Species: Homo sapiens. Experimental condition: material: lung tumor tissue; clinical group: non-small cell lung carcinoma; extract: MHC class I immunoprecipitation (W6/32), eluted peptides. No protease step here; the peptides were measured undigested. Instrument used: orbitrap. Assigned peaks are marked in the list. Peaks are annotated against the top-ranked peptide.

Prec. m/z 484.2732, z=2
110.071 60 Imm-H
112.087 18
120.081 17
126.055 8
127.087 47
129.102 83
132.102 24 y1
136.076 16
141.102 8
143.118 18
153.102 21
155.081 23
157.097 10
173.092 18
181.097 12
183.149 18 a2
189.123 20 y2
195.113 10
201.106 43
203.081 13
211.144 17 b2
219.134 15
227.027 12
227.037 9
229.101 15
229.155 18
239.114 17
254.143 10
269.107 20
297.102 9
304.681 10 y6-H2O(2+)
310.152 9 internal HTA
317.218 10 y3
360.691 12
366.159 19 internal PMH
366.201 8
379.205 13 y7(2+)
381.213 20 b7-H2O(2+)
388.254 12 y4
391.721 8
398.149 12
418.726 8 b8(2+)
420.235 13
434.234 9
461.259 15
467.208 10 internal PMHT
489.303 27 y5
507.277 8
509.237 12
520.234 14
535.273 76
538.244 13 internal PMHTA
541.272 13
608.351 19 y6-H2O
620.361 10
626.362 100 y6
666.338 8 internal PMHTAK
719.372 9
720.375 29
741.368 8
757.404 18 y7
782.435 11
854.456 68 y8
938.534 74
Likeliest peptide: IPMHTAKGL
Assignment confidence: almost certain
Other candidates: none found
Calculated monoisotopic mass: 966.5321 Da | Precursor error: -0.2 ppm | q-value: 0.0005 | From protein: Serine/threonine-protein phosphatase 2A 56 kDa regulatory subunit alpha isoform (PPP2R5A, Q15172) | Species: Homo sapiens | Measured neutral mass: 966.532 Da | Stretches of unproven order: none